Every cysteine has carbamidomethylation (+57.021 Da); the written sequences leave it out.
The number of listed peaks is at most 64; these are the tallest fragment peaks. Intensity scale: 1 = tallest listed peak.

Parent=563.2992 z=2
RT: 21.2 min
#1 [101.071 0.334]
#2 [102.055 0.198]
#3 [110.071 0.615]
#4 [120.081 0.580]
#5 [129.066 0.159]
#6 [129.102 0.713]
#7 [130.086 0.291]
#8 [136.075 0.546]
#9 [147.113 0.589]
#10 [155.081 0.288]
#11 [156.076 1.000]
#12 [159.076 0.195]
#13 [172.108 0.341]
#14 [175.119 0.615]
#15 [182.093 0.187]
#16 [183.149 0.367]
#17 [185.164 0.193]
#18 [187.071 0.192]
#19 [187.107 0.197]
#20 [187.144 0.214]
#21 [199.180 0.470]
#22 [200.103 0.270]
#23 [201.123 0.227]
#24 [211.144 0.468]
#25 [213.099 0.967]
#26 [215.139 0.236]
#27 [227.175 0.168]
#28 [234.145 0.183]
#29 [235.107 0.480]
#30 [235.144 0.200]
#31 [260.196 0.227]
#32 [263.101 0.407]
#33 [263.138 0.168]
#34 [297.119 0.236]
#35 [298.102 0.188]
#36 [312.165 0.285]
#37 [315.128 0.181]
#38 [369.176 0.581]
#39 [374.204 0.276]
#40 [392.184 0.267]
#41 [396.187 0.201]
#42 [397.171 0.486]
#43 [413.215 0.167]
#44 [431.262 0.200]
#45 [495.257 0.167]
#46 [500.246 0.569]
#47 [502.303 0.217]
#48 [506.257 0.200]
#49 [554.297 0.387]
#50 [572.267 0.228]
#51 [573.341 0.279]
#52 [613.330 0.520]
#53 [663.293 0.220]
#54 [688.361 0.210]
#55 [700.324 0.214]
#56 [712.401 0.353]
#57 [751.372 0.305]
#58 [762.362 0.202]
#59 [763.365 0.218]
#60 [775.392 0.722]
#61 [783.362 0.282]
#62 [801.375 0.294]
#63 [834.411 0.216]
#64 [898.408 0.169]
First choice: QADVVISTVGH [0.99]
Molecular formula: C48H80N14O17
Calculated mass: 1124.5826 Da
Share of listed intensity explained: 35%
Bond coverage: 9 of 10
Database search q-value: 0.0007
Precursor neutral mass: 1124.584 Da
Order taken from the database: Q1-A2
Ion assignments: a1 101.07; imm. H 110.07; y1 156.08; a2 172.11; b2-H2O 182.09; b2 200.10; y2 213.10; b3-H2O 297.12; b3-NH3 298.10; y3 312.17; b3 315.13; b4-H2O 396.19; b4-NH3 397.17; y4 413.22; b5-H2O 495.26; y5 500.25; precursor-H2O(2+) 554.30; y6 613.33; y7 712.40

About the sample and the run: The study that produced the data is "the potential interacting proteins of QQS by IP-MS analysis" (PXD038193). Organism: Arabidopsis thaliana. Sample details: material: anthers; time: flower stage 12-15; genotype: QQS overexpression (35S:QQS-Flag); extract: anti-FLAG immunoprecipitation. Protease used: trypsin. Fragmentation: HCD; instrument: LTQ.